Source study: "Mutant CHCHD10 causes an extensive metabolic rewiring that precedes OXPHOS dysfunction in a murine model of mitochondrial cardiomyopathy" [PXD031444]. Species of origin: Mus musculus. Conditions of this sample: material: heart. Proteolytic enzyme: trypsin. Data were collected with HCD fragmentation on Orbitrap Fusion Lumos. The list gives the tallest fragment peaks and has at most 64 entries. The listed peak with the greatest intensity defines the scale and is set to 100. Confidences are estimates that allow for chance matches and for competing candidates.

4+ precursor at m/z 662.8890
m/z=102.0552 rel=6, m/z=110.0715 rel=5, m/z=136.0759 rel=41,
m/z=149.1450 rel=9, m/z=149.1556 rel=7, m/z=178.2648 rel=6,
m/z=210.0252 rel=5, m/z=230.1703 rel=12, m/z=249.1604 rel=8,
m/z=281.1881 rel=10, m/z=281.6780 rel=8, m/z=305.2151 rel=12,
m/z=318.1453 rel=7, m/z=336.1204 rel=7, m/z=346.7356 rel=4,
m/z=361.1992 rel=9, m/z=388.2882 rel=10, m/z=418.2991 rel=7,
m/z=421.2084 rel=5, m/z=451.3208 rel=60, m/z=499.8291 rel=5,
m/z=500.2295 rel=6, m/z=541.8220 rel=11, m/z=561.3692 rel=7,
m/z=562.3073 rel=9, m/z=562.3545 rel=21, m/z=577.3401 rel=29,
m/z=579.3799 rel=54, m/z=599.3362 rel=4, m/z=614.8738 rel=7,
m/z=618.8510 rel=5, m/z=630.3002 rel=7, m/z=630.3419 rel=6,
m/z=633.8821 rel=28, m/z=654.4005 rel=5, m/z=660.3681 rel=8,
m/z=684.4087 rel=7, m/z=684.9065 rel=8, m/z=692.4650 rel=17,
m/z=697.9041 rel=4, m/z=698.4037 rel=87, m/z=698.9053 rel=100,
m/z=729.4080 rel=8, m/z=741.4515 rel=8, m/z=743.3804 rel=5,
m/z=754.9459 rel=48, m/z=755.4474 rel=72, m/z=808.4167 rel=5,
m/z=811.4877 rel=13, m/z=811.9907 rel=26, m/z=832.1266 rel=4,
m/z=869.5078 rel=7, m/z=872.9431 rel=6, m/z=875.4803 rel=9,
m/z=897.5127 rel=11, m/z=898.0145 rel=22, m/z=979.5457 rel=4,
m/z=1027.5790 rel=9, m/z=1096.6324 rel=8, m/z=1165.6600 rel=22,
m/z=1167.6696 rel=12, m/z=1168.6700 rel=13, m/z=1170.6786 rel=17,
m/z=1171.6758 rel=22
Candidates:
1) (tmtpro)-SK(tmtpro)EEALELIN(deam)GYIQK(tmtpro) [95%]
Elemental formula: C101[13C]21H201N21[15N]6O36 | Theoretical neutral mass: 2647.5254 Da | Mass error: +0.6 ppm | Intensity explained: 68% | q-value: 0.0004 | Source protein: Peptidyl-prolyl cis-trans isomerase NIMA-interacting 1 (Pin1, Q9QUR7) | Measured neutral mass: 2647.527 Da
Annotated peaks: {"y1": 451.3208, "y2": 579.3799, "y3": 692.4650, "y3 2+": 346.7356, "y6": 1027.5790, "b4 2+": 541.8220, "b5 2+": 577.3401, "b6 2+": 633.8821, "b7 2+": 698.4037, "b8 2+": 754.9459, "b9 2+": 811.4877, "b11 2+": 897.5127, "y2-H2O": 561.3692, "y2-NH3": 562.3545, "y2-NH3 2+": 281.6780, "internal N(deam)GY": 336.1204, "E immonium": 102.0552, "Y immonium": 136.0759, "whole tag": 305.2151, "b7 2+ isotope": 698.9053, "b8 2+ isotope": 755.4474, "b9 2+ isotope": 811.9907, "b11 2+ isotope": 898.0145}